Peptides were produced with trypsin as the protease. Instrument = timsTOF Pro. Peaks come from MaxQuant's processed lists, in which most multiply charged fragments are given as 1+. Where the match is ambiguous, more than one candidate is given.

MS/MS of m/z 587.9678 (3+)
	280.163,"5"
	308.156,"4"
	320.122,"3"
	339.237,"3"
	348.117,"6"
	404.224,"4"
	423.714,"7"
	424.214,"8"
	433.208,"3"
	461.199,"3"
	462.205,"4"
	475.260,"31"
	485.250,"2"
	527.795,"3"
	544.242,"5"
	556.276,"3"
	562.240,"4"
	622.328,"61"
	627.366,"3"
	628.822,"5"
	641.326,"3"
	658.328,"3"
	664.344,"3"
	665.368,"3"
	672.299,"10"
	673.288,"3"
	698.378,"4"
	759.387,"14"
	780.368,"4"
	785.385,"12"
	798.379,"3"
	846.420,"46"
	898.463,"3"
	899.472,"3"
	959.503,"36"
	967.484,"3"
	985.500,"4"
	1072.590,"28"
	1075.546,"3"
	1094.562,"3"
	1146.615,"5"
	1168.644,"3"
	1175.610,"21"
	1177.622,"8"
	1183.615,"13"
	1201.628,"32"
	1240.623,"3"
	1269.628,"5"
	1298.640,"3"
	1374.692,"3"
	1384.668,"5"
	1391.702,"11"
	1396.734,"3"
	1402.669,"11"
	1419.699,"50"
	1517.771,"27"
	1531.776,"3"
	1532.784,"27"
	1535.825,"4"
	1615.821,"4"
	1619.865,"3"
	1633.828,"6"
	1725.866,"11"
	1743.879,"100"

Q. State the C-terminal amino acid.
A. Arginine, written R.

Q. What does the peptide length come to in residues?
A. 14 residues.

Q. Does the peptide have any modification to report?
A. Yes. To report: dioxidation on W4.

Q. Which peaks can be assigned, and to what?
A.
- y3, 404.22
- y4, 475.26
- y5, 622.33
- y6, 759.39
- y7, 846.42
- y7²⁺, 423.71
- y8, 959.50
- y9, 1072.59
- y10, 1201.63
- y11, 1419.70
- y12, 1532.78
- y13, 1633.83
- y9-H2O²⁺, 527.80
- y10-H2O, 1183.62
- y11-NH3, 1402.67
- y13-H2O, 1615.82
- b4-NH3, 544.24
- b5-H2O, 672.30
- b5-NH3, 673.29
- b6-H2O, 785.39
- b7-H2O, 898.46
- b8-H2O, 985.50
- b10-H2O, 1269.63
- int W(+31.99)E-CO, 320.12
- int W(+31.99)E, 348.12
- int TLW(+31.99), 433.21
- int LW(+31.99)E, 461.20
- int LSHF, 485.25

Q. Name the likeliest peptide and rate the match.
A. QTLW(+31.99)ELLSHFAQTR (confidence 0.90)

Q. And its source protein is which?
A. Tether containing UBX domain for GLUT4 (Aspscr1, Q8VBT9), residues 112 to 125.